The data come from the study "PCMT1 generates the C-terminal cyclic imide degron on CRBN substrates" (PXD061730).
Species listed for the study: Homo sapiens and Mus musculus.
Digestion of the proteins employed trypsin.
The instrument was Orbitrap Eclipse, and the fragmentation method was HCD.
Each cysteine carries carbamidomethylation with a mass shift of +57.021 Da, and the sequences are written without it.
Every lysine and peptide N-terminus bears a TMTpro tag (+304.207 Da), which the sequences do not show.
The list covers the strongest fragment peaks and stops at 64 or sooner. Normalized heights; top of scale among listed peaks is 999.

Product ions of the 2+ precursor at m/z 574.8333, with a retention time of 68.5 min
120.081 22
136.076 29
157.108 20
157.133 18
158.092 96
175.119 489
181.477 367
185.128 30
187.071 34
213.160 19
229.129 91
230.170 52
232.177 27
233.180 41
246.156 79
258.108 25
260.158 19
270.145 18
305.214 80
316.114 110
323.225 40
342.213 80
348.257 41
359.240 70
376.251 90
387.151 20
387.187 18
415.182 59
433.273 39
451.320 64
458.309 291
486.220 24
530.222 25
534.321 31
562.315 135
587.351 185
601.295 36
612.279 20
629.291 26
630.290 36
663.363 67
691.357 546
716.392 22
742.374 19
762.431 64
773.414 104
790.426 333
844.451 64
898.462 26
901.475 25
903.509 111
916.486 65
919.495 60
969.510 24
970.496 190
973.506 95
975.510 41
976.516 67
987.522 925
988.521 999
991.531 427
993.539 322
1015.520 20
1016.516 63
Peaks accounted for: 691.357 [b4], 175.119 [y1], 790.426 [b5], 458.309 [y4], 587.351 [y5], 562.315 [b3], 903.509 [b6], 316.114 [int(GEE)], 773.414 [y7], 158.092 [y1-NH3], 229.129 [y2-NH3], 376.251 [b1], 342.213 [y3-NH3], 305.214 [cleaved tag], 246.156 [y2], 359.240 [y3], 663.363 [a4], 762.431 [a5], 415.182 [int(GEEV)], 348.257 [a1], 433.273 [b2], 534.321 [a3], 716.392 [y6], 157.108 [y1-H2O]
Proposed sequence: AGEEVLAR
Estimated confidence: 99%
Mods: only the fixed ones; Error: -0.1 ppm; Share of listed intensity explained: 42%; Cleavages seen: 7 of 7; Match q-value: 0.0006; Precursor neutral mass: 1147.652 Da; Order not fixed by the main ion series: none